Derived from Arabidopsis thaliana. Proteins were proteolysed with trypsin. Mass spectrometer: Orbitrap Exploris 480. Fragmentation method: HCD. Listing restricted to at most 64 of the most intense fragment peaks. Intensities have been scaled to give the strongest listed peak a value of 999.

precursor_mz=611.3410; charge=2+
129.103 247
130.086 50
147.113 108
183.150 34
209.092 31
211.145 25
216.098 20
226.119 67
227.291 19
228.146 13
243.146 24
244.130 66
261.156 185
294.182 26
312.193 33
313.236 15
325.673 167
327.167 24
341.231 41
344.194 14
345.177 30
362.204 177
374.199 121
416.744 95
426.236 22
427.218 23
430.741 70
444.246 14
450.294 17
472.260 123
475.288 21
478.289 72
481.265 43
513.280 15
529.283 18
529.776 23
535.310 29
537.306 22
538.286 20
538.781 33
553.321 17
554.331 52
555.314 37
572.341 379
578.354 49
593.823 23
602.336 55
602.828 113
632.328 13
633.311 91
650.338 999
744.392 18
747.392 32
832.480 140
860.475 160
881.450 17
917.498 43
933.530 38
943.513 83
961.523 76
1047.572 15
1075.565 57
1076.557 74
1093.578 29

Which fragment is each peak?
y1+ at 147.113 | y2+ at 261.156 | y3+ at 362.204 | y4+ at 475.288 | y5+ at 572.341 | y7+ at 744.392 | y8+ at 881.450 | b2+ at 228.146 | b3+ at 341.231 | b4+ at 478.289 | b5+ at 535.310 | b6+ at 650.338 | b6++ at 325.673 | b7+ at 747.392 | b7++ at 374.199 | b8+ at 860.475 | b8++ at 430.741 | b9+ at 961.523 | b9++ at 481.265 | b10+ at 1075.565 | b10++ at 538.286 | y1-H2O+ at 129.103 | y1-NH3+ at 130.086 | y2-H2O+ at 243.146 | y2-NH3+ at 244.130 | y3-H2O+ at 344.194 | y3-NH3+ at 345.177 | y5-H2O+ at 554.331 | y5-NH3+ at 555.314 | b6-H2O+ at 632.328 | b6-NH3+ at 633.311 | b9-H2O+ at 943.513 | b9-H2O++ at 472.260 | b10-H2O++ at 529.283 | b10-NH3++ at 529.776 | a3+ at 313.236 | a4+ at 450.294 | a8+ at 832.480 | a9+ at 933.530 | a10+ at 1047.572 | parent-H2O++ at 602.336 | parent-NH3++ at 602.828 | int(PL-CO) at 183.150 | int(PL) at 211.145 | int(TN) at 216.098 | int(PLT-H2O) at 294.182 | int(PLT) at 312.193 | int(PLTN) at 426.236 | int(DPLT) at 427.218

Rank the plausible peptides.
1) RAIHGDPLTNK, probability 99%

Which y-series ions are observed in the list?
y1, y2, y3, y4, y5, y7 and y8.

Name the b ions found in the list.
b2, b3, b4, b5, b6, b7, b8, b9 and b10.